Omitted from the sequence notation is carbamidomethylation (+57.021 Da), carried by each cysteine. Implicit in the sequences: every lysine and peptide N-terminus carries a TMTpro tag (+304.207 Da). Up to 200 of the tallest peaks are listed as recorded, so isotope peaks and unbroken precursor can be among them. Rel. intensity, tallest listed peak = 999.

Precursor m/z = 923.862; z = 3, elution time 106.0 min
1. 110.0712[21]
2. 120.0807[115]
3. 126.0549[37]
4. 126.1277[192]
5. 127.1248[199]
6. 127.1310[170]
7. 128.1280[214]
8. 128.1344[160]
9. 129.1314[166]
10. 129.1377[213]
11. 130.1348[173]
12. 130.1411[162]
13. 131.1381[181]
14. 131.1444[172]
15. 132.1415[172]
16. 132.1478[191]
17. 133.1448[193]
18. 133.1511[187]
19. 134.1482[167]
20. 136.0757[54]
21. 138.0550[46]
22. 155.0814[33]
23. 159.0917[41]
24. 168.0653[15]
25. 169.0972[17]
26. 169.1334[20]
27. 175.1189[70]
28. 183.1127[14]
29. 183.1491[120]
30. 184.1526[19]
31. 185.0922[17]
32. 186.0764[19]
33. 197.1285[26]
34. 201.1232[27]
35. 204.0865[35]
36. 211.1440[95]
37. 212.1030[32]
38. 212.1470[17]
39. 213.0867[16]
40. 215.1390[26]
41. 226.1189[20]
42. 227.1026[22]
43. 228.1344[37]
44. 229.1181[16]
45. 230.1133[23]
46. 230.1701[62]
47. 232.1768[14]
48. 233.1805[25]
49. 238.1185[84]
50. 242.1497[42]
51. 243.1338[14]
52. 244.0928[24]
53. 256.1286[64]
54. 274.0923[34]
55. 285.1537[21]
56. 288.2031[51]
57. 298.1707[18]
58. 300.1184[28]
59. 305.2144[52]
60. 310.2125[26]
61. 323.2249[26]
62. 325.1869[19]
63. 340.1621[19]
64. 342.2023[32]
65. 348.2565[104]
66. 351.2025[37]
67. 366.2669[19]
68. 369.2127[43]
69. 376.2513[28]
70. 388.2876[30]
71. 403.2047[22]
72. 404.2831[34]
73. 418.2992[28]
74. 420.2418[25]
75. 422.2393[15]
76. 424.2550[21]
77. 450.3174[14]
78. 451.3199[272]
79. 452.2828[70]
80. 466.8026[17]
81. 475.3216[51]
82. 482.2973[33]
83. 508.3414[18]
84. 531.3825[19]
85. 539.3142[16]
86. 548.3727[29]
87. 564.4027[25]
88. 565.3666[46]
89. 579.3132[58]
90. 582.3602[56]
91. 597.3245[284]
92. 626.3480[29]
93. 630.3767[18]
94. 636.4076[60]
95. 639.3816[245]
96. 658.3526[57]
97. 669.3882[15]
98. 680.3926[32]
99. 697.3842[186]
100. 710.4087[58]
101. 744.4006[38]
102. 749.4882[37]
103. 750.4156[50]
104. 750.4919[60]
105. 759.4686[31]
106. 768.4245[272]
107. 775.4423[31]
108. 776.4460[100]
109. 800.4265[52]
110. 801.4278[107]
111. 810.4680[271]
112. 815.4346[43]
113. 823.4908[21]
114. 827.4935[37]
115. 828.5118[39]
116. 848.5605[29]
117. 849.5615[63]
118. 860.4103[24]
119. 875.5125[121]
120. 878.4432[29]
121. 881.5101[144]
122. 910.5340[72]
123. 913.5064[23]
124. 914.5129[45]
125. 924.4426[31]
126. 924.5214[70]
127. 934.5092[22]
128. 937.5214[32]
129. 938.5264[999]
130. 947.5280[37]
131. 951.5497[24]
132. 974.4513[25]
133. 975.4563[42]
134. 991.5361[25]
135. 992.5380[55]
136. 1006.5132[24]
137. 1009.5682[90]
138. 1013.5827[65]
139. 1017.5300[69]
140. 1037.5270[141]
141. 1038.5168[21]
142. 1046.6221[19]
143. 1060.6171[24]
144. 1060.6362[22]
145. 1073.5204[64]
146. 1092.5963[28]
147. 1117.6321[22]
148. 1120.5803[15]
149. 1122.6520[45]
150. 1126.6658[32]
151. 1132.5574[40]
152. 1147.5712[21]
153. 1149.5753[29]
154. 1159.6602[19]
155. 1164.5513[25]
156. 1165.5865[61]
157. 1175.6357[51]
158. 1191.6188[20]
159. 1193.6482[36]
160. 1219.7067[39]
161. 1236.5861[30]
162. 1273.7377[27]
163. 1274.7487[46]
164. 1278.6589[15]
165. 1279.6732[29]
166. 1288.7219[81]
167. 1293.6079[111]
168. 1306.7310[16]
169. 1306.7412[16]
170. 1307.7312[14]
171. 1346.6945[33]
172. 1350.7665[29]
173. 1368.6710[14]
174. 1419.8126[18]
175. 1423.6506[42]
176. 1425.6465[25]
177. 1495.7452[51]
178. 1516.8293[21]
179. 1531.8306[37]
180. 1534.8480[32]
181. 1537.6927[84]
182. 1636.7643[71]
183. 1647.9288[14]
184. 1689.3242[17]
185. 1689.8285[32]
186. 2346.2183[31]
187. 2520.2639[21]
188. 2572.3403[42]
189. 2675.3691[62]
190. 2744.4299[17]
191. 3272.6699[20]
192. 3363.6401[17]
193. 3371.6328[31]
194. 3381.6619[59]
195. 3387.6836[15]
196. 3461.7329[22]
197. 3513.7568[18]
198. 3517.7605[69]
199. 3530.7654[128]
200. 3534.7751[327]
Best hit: FSSALQPGTLLDLLQIEGMK
ID confidence: firm, 99%
Modified residues: only the fixed ones; Elemental formula: C113[13C]14H211N25[15N]4O36S; Matched intensity: 54%; Bonds covered: 18 of 19; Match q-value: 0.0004; Protein match: Vacuolar protein sorting 37C (Yeast) (Predicted) (Vps37c, M0R461); Protein positions: 91-110; Observed mass: 2768.564 Da
Peak assignments:
b6: 938.5264
int PGTLLD: 597.3245
y1: 451.3199
y4: 768.4245
b5: 810.4680
y3: 639.3816
reporter ion: 128.1280
reporter ion: 129.1377
reporter ion: 127.1248
reporter ion: 133.1448
reporter ion: 126.1277
reporter ion: 132.1478
reporter ion: 133.1511
b4: 697.3842
reporter ion: 131.1381
reporter ion: 130.1348
reporter ion: 132.1415
reporter ion: 131.1444
reporter ion: 127.1310
reporter ion: 134.1482
reporter ion: 129.1314
reporter ion: 130.1411
reporter ion: 128.1344
y5: 881.5101
imm. F: 120.0807
y6: 1009.5682
int PGT-H2O: 238.1185
b10-H2O: 1288.7219
a6: 910.5340
b1: 452.2828
int PGT: 256.1286
y2: 582.3602
y6-NH3: 992.5380
cleaved tag: 305.2144
b9-H2O: 1175.6357
y4-H2O: 750.4156
y7: 1122.6520
int PGTL: 369.2127
b9: 1193.6482
int PGTLL: 482.2973
int LLD: 342.2023
b12: 1534.8480
b3: 626.3480
y9: 1350.7665
b8: 1092.5963
b12-H2O: 1516.8293
y19++: 1159.6602
b11: 1419.8126
b2: 539.3142
b10: 1306.7310
a4: 669.3882
b13: 1647.9288
b10 iso1: 1307.7312

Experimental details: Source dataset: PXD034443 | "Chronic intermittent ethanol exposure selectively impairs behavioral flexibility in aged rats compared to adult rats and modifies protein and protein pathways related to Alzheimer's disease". The biological material was derived from Rattus norvegicus. Sample conditions: material: hippocampus; time: young adult (8 weeks old at start); tmt mix: ethanol gavage and water gavage rats; fraction: 19. Digestion was done with trypsin. Instrument = Q Exactive HF.